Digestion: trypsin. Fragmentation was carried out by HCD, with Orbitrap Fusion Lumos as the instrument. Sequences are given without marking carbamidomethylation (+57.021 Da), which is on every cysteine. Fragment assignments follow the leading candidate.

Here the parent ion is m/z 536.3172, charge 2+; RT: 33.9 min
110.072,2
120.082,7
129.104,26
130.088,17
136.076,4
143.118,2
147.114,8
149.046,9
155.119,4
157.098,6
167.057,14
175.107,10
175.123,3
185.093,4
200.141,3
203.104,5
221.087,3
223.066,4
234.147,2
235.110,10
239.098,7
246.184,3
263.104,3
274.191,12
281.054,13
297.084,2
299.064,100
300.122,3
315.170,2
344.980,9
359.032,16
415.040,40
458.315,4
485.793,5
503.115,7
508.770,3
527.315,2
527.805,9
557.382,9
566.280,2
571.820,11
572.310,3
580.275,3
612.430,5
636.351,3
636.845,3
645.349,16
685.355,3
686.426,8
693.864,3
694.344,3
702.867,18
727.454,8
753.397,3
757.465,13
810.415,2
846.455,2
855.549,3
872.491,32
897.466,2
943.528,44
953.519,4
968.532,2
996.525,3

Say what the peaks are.
y1 +R 175.123 | y4 +AVL 458.315 | y5 +V 557.382 | y6 +E 686.426 | y7 +A 757.465 | y8 +D 872.491 | y9 +A 943.528 | b2 +KA 200.141 | b3 +D 315.170 | b7 685.355 | precursor-H2O(2+) 527.315 | precursor-NH3(2+) 527.805

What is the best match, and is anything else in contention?
KADAEVAVLR (prob. 99%)